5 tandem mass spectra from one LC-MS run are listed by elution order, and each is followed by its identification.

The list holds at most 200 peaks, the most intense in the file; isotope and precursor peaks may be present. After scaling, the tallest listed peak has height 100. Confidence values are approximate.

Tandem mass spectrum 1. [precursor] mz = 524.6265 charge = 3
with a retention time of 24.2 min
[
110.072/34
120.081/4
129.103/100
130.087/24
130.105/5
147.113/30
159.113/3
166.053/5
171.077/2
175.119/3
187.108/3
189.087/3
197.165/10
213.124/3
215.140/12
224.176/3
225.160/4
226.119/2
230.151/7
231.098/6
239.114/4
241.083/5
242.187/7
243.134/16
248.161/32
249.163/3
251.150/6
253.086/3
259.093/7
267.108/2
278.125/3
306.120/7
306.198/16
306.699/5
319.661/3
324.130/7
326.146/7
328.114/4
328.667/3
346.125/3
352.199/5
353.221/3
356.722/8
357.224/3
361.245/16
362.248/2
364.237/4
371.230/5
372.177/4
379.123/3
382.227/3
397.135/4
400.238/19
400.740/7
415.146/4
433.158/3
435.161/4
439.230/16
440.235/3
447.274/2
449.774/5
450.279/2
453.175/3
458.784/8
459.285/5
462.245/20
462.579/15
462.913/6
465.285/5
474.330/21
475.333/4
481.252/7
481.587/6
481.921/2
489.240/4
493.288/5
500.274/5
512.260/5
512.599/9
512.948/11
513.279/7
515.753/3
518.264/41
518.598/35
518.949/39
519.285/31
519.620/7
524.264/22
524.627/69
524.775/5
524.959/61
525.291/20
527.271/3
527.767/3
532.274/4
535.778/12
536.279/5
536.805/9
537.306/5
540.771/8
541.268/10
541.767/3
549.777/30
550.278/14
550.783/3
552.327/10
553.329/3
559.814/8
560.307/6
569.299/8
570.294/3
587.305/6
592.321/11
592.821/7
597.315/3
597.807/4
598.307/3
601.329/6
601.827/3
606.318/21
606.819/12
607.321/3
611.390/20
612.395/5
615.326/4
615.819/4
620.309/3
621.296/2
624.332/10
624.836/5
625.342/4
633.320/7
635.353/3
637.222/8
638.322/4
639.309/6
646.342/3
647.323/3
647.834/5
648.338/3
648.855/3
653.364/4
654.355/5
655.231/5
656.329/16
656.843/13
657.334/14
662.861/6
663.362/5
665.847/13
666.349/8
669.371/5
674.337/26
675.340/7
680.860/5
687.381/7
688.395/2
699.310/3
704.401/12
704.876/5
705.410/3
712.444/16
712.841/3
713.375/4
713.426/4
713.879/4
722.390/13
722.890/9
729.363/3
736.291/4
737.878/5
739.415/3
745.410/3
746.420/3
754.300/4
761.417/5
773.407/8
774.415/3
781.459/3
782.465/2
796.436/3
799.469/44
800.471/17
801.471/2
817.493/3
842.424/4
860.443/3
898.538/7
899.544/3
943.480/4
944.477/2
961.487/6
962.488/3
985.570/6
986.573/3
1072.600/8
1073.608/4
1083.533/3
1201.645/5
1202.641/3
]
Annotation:
147.113	y1
248.161	y2
361.245	y3
474.330	y4
611.390	y5
306.198	y5^2
712.444	y6
356.722	y6^2
799.469	y7
400.238	y7^2
898.538	y8
449.774	y8^2
985.570	y9
493.288	y9^2
1072.600	y10
536.805	y10^2
1201.645	y11
601.329	y11^2
665.847	y12^2
722.390	y13^2
242.187	b2
371.230	b3
500.274	b4
587.305	b5
674.337	b6
773.407	b7
860.443	b8
961.487	b9
481.252	b9^2
549.777	b10^2
606.318	b11^2
662.861	b12^2
129.103	y1-18
130.087	y1-17
230.151	y2-18
781.459	y7-18
592.321	y11-18^2
656.843	y12-18^2
224.176	b2-18
225.160	b2-17
353.221	b3-18
569.299	b5-18
656.329	b6-18
328.667	b6-18^2
842.424	b8-18
943.480	b9-18
540.771	b10-18^2
541.268	b10-17^2
597.315	b11-18^2
597.807	b11-17^2
704.876	b13-17^2
646.342	a6
745.410	a7
518.949	precursor-17^3
524.627	precursor^3
159.113	int(SV-28)
171.077	int(ST-18)
187.108	int(SV)
189.087	int(ST)
215.140	int(IT)
231.098	int(EE-28)
239.114	int(TH)
241.083	int(EE-18)
243.134	int(LE)
251.150	int(HL)
259.093	int(EE)
326.146	int(STH)
328.114	int(EES-18)
346.125	int(EES)
352.199	int(THL)
364.237	int(HLI)
372.177	int(LEE)
433.158	int(EESS)
439.230	int(STHL)
465.285	int(THLI)
110.072	immonium H
130.105	y1-18+i
249.163	y2+i
306.699	y5^2+i
357.224	y6^2+i
362.248	y3+i
400.740	y7^2+i
440.235	int(STHL)+i
450.279	y8^2+i
475.333	y4+i
519.285	precursor-17^3+i
519.620	precursor-17^3+2i
524.959	precursor^3+i
525.291	precursor^3+2i
537.306	y10^2+i
541.767	b10-17^2+i
550.278	b10^2+i
550.783	b10^2+2i
592.821	y11-18^2+i
598.307	b11-17^2+i
601.827	y11^2+i
606.819	b11^2+i
607.321	b11^2+2i
612.395	y5+i
657.334	b6-18+i
663.362	b12^2+i
666.349	y12^2+i
675.340	b6+i
722.890	y13^2+i
774.415	b7+i
782.465	y7-18+i
800.471	y7+i
801.471	y7+2i
899.544	y8+i
944.477	b9-18+i
962.488	b9+i
986.573	y9+i
1073.608	y10+i
1202.641	y11+i
Likeliest peptide: KLEESSVSTHLITK (prob. 99%)

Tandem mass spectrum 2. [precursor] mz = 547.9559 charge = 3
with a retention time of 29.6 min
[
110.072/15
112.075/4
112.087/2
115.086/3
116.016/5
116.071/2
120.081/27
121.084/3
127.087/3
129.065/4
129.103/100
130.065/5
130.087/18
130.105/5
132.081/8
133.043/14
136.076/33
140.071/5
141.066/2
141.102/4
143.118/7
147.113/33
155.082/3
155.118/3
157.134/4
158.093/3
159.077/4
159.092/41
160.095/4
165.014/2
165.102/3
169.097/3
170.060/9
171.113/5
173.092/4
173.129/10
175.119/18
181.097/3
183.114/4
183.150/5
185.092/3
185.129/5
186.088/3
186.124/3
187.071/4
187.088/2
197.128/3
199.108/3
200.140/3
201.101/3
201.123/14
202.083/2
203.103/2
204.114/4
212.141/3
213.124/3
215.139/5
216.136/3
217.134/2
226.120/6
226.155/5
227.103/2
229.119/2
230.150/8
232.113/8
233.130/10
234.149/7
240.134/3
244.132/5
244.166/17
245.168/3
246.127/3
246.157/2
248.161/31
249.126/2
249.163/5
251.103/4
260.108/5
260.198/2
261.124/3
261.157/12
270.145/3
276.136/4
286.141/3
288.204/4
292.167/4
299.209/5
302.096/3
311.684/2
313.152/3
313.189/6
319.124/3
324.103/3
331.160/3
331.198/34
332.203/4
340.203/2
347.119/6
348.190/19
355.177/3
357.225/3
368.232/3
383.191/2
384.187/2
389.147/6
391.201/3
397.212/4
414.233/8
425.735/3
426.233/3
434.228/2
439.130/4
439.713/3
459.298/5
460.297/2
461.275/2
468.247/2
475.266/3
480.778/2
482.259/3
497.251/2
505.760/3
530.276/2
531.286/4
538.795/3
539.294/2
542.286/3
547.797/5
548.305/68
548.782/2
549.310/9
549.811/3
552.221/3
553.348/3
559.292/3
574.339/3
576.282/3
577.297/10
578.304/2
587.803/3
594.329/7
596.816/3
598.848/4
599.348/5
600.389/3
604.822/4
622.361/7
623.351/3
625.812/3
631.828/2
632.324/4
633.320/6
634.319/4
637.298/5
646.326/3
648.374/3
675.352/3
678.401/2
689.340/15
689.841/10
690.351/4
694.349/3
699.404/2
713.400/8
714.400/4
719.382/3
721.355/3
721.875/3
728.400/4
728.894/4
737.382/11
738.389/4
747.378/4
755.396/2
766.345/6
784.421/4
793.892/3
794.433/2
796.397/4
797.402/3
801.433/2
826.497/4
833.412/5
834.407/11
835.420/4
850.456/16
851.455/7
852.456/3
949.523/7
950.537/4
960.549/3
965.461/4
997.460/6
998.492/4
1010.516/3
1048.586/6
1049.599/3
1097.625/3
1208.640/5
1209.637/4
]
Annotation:
147.113	y1
248.161	y2
434.228	y4
960.549	y9
480.778	y9^2
1097.625	y10
598.848	y11^2
648.374	y12^2
728.400	y13^2
347.119	b2
1208.640	b10
604.822	b10^2
129.103	y1-18
130.087	y1-17
230.150	y2-18
116.071	y2-17^2
173.092	y3-18^2
719.382	y13-18^2
439.713	b7-17^2
631.828	b11-17^2
689.340	b12-17^2
319.124	a2
542.286	precursor-17^3
110.072	immonium H
112.087	immonium R-17
133.043	immonium C(cam)
159.092	immonium W
130.105	y1-18+i
160.095	immonium W+i
249.163	y2+i
599.348	y11^2+i
632.324	b11-17^2+i
689.841	b12-17^2+i
1209.637	b10+i
Likeliest peptide: WC[+57.0215]VVHGRLLSADTK (prob. 99%)

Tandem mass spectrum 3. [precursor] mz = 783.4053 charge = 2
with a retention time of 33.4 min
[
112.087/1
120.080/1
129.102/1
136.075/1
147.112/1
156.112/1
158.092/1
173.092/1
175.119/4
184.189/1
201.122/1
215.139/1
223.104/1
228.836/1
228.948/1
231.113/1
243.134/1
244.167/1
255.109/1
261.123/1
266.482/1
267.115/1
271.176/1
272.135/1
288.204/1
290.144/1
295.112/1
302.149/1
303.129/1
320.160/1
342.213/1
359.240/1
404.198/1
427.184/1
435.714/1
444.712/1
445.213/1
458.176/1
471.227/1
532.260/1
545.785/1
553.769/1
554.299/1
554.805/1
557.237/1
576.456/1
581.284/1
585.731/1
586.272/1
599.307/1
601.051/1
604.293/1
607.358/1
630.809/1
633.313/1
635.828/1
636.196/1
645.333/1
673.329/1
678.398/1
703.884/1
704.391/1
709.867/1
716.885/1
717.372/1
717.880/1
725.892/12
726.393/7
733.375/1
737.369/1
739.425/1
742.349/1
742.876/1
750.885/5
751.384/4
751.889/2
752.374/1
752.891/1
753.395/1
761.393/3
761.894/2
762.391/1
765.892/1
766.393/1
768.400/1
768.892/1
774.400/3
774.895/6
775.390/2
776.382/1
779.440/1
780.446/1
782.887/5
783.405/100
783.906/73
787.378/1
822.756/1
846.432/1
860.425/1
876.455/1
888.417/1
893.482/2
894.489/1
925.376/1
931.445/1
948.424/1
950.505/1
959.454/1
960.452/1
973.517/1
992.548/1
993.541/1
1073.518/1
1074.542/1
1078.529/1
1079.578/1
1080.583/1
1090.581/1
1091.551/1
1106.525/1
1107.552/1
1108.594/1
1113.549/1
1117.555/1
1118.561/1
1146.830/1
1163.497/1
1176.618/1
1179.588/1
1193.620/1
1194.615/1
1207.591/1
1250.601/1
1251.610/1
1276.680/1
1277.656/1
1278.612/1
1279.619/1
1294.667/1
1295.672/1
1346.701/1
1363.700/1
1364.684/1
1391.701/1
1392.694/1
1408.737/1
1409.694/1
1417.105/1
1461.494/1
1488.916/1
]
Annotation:
175.119	y1
288.204	y2
359.240	y3
607.358	y5
678.398	y6
779.440	y7
893.482	y8
992.548	y9
1079.578	y10
1193.620	y11
1294.667	y12
725.892	y13^2
272.135	b2
673.329	b6
787.378	b7
888.417	b8
444.712	b8^2
959.454	b9
1106.525	b10
553.769	b10^2
604.293	b11^2
1278.612	b12
1391.701	b13
158.092	y1-17
271.176	y2-17
342.213	y3-17
876.455	y8-17
1276.680	y12-18
1277.656	y12-17
716.885	y13-18^2
717.372	y13-17^2
255.109	b2-17
557.237	b5-17
471.227	b9-18^2
630.809	b12-18^2
645.333	a6
860.425	a8
1078.529	a10
1363.700	a13
774.400	precursor-18^2
774.895	precursor-17^2
783.405	precursor^2
173.092	int(TA)
302.149	int(TAF-18)
303.129	int(TNS)
320.160	int(TAF)
112.087	immonium R-17
120.080	immonium F
445.213	b8^2+i
717.880	y13-17^2+i
726.393	y13^2+i
780.446	y7+i
783.906	precursor^2+i
894.489	y8+i
960.452	b9+i
1080.583	y10+i
1194.615	y11+i
1279.619	b12+i
1295.672	y12+i
1392.694	b13+i
Likeliest peptide: DRTNSVNTAFTALR (prob. 99%)

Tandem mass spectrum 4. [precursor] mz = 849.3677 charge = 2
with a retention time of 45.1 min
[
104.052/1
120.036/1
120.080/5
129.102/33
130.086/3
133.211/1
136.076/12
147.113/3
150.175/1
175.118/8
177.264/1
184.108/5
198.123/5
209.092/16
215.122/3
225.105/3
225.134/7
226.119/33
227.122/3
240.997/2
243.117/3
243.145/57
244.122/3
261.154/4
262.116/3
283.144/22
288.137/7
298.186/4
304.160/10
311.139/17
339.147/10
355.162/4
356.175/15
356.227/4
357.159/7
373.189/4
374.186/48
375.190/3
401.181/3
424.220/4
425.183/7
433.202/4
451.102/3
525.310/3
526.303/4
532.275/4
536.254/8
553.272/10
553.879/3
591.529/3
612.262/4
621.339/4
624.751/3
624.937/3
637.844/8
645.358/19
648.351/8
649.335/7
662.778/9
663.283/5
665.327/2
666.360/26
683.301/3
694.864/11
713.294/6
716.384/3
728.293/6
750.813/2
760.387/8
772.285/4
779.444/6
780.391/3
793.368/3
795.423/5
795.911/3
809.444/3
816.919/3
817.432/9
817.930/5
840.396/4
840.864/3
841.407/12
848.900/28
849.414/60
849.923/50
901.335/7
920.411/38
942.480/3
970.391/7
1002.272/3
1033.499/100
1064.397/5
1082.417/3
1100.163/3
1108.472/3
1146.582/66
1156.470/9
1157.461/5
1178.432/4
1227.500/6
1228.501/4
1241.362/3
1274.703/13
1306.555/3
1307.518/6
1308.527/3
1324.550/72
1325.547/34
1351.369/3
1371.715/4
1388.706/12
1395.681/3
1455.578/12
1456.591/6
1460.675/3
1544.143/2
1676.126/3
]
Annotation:
147.113	y1
261.154	y2
424.220	y3
553.272	y4
713.294	y5
970.391	y7
1156.470	y9
1227.500	y10
1324.550	y11
662.778	y11^2
1455.578	y12
728.293	y12^2
243.145	b2
374.186	b3
129.102	y1-18
130.086	y1-17
1082.417	y8-17
1306.555	y11-18
1307.518	y11-17
225.134	b2-18
226.119	b2-17
356.175	b3-18
357.159	b3-17
840.864	precursor-17^2
355.162	int(PAGE)
612.262	int(PAGEQE)
104.052	immonium M
136.076	immonium Y
227.122	b2-17+i
375.190	b3+i
663.283	y11^2+i
1228.501	y10+i
1308.527	y11-17+i
1325.547	y11+i
1456.591	y12+i
Likeliest peptide: NKMPAGEQEC[+57.0215]EYNK (prob. 99%)

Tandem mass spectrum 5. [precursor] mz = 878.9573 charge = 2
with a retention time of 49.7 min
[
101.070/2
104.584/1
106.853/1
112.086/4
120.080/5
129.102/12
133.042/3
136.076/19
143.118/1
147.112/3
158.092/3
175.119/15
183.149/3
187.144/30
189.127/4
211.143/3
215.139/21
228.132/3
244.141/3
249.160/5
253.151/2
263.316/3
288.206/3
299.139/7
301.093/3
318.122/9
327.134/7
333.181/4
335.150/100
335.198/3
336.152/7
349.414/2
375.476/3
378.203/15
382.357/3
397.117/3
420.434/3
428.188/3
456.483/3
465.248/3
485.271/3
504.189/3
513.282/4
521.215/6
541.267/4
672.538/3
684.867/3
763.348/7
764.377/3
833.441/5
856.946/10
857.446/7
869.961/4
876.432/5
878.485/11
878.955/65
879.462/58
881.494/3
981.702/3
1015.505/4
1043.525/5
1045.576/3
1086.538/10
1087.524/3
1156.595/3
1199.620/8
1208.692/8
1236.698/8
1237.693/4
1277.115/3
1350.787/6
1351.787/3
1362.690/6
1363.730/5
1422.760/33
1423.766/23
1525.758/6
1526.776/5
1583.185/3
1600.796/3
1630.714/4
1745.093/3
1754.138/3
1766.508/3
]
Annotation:
175.119	y1
335.150	y2
521.215	y4
763.348	y6
876.432	y7
215.139	b2
378.203	b3
541.267	b4
881.494	b7
1236.698	b10
1422.760	b12
158.092	y1-17
318.122	y2-17
504.189	y4-17
1015.505	y8-17
1086.538	y9-17
1199.620	y10-17
1362.690	y11-17
1525.758	y12-17
187.144	a2
869.961	precursor-18^2
878.955	precursor^2
299.139	int(YY-28)
327.134	int(YY)
112.086	immonium R-17
133.042	immonium C(cam)
136.076	immonium Y
336.152	y2+i
879.462	precursor^2+i
1237.693	b10+i
1423.766	b12+i
Likeliest peptide: TIYYLARLLEADC[+57.0215]R (prob. 99%)

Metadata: The spectra were recorded with HCD fragmentation. Origin: chemical peptide synthesis.